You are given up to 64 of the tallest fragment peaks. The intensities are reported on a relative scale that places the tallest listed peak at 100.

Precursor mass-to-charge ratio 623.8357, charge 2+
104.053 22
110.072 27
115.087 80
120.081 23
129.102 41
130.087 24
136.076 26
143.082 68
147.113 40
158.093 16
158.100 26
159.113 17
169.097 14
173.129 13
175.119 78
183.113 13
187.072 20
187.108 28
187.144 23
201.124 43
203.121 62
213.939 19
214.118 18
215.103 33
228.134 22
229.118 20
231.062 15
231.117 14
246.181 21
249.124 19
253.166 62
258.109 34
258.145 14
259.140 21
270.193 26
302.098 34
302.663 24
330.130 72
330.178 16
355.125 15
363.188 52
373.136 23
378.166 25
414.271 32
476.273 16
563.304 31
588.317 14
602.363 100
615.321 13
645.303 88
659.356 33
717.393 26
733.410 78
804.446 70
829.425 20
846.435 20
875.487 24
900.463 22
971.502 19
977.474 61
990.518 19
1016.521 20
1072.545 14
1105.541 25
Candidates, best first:
1) LRMEDALAATR (confidence 99%)
Molecular formula: C51H91N17O17S
Error: +5.5 ppm
Share of listed intensity explained: 30%
Cleavages seen: 8 of 10
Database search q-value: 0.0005
Measured neutral mass: 1245.657 Da
Residues the ladder does not order: L1-R2, A6-L7
Explained peaks: imm. M at 104.053; y1-NH3 at 158.093; y1 at 175.119; b2-NH3 at 253.166; y2-NH3 at 259.140; b2 at 270.193; y3-NH3 at 330.178; y6 at 602.363; precursor-NH3²⁺ at 615.321; b5 at 645.303; y7 at 717.393; b7 at 829.425; y8 at 846.435; b8 at 900.463; b9 at 971.502; y9 at 977.474; b10 at 1072.545
Probable co-eluting peptide: AADDAAGLSISEK (2+, m/z 624.31): b2 at 143.082; y1 at 147.113; b3 at 258.109; y3 at 363.188; b4 at 373.136; y4 at 476.273; y5 at 563.304; y7 at 733.410; y8 at 804.446; y9 at 875.487; y10 at 990.518; y11 at 1105.541

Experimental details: Recorded for this sample: organism: mouse gut metagenome; material: faeces. Protease: trypsin. Note that the data were acquired on Q Exactive HF with HCD fragmentation.